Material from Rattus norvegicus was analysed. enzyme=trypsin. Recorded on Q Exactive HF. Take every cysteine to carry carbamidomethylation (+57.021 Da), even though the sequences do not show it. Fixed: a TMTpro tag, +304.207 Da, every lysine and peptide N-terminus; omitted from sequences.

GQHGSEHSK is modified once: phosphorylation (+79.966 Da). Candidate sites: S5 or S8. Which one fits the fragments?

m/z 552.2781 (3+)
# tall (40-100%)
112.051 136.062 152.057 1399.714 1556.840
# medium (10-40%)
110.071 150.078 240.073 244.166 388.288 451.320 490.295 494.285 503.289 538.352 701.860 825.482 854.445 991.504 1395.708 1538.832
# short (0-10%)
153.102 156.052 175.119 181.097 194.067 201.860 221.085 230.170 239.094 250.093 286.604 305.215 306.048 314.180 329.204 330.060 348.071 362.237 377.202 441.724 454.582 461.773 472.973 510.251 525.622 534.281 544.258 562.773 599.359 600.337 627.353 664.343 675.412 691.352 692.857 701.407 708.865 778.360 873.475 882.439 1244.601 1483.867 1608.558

Ion(s) y2 at 538.352 and y3 at 675.412: match for S5, no match for S8. S5 is the site: GQHGS[Phospho]EHSK.

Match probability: 99%
Peak labels: 110.071 -> H immonium | 538.352 -> y2 | 451.320 -> y1 | 490.295 -> b2 | 510.251 -> b7-H3PO4²⁺ | 599.359 -> a3 | 627.353 -> b3 | 305.215 -> cleaved tag | 441.724 -> b6-H3PO4²⁺ | 873.475 -> y5-H3PO4 | 377.202 -> b5-H3PO4²⁺ | 362.237 -> b1 | 675.412 -> y3 | 882.439 -> b6-H3PO4 | 314.180 -> b3²⁺ | 329.204 -> y3-H2O²⁺ | 534.281 -> y7-H3PO4²⁺